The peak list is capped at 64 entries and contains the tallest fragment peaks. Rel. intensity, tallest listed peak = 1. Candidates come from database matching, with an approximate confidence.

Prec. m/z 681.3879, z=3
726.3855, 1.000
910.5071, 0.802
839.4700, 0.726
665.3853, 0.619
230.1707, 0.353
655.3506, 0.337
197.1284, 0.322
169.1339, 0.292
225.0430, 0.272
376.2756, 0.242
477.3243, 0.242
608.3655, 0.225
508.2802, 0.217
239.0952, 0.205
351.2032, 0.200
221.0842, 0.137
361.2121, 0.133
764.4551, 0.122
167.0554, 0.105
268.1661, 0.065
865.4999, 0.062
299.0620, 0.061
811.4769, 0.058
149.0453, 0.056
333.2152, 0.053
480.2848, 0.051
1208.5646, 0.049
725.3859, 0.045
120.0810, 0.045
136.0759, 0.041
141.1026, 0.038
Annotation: 120.0810 = immonium F; 169.1339 = internal PV-CO; 197.1284 = internal PV; 230.1707 = intact tag; 268.1661 = internal APV; 333.2152 = a1; 361.2121 = b1; 376.2756 = y1; 477.3243 = y2; 480.2848 = a2; 508.2802 = b2; 608.3655 = y3; 655.3506 = b3; 665.3853 = y4; 726.3855 = b4; 764.4551 = y5; 811.4769 = a5; 839.4700 = b5; 865.4999 = y6; 910.5071 = b6
Top candidate: [+229.1629]-MFFALAPVATVGMTK[+229.1629]
ID confidence: 99%
Formula: C90[13C]8H158N18[15N]2O22S2
Matched intensity: 83%
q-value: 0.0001
Protein: Lipase (lipf, Q7ZTR9)
Residues: 194-208
Observed mass: 2041.142 Da

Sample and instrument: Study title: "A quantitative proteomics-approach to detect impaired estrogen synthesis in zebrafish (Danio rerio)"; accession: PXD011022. Sampled organism(s): Danio rerio. Sample details: material: liver; time: 21 days exposure. Enzymatic digestion was performed using trypsin. Measurements were performed with Q Exactive as the instrument.